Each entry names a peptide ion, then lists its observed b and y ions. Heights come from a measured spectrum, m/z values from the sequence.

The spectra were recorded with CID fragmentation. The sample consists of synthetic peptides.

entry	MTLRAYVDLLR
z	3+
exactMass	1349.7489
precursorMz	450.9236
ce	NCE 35
m/z	RA	assignment
175.119	10	y1
233.095	60	b2
258.661	10	y4++
288.203	50	y2
308.195	40	y5++
368.694	70	b6++
401.287	80	y3
418.228	90	b7++
475.742	30	b8++
503.296	30	y8++
516.314	300	y4
532.284	20	b9++
559.838	689	y9++
573.318	70	b5
610.362	999	y10++
615.382	310	y5
736.381	70	b6
835.449	20	b7

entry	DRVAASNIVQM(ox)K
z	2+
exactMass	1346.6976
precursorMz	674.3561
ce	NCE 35
m/z	RA	assignment
294.148	125	y2
521.275	125	y4
601.303	62	b11++
616.843	999	y11++
634.359	125	y5
714.353	125	b7
827.437	312	b8
926.505	624	b9
1054.564	437	b10
1201.599	62	b11

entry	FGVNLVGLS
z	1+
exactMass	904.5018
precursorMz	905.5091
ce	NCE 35
m/z	RA	assignment
375.224	16	y4
418.208	32	b4
488.308	32	y5
531.293	161	b5
602.351	129	y6
630.361	500	b6
687.382	145	b7
701.419	97	y7
800.466	999	b8

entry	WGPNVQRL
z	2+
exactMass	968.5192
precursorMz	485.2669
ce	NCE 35
m/z	RA	assignment
244.108	110	b2
288.203	140	y2
341.161	40	b3
363.716	999	y6++
392.227	80	y7++
416.262	350	y3
419.720	270	b7++
455.204	50	b4
515.330	120	y4
554.272	80	b5
629.373	80	y5
682.331	40	b6
726.426	390	y6
783.447	220	y7
838.432	80	b7

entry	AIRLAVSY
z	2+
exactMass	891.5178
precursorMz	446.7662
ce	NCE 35
m/z	RA	assignment
182.081	470	y1
185.128	20	b2
269.113	769	y2
312.713	60	b6++
341.230	110	b3
356.229	70	b7++
368.182	150	y3
439.219	20	y4
454.314	20	b4
525.351	230	b5
552.303	70	y5
624.419	999	b6
708.404	100	y6
711.451	649	b7

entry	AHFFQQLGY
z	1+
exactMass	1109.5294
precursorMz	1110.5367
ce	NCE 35
m/z	RA	assignment
356.172	70	b3
480.245	10	y4
503.240	50	b4
608.304	20	y5
631.299	180	b5
755.372	40	y6
759.357	430	b6
872.441	999	b7
902.441	50	y7
929.463	490	b8
1039.500	20	y8

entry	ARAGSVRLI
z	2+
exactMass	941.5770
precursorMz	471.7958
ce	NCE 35
m/z	RA	assignment
228.146	192	b2
245.186	77	y2
349.706	999	b7++
406.248	230	b8++
436.277	38	y8++
443.236	38	b5
500.355	77	y4
542.305	154	b6
587.388	77	y5
644.409	269	y6
715.446	845	y7

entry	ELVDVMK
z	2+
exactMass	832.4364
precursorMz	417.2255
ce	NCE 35
m/z	RA	assignment
147.113	197	y1
243.134	197	b2
278.153	591	y2
296.162	281	y5++
377.222	281	y3
492.249	999	y4
591.317	267	y5
687.338	28	b6

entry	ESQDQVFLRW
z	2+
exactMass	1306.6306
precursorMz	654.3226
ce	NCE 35
m/z	RA	assignment
205.097	110	y1
345.140	10	b3
361.198	629	y2
424.742	10	y6++
460.167	20	b4
474.282	310	y3
546.285	70	y8++
552.278	999	b9++
588.226	50	b5
589.801	60	y9++
621.351	779	y4
687.294	100	b6
720.419	240	y5
834.363	60	b7
848.478	80	y6
947.447	140	b8
963.505	90	y7
1091.563	10	y8
1103.548	240	b9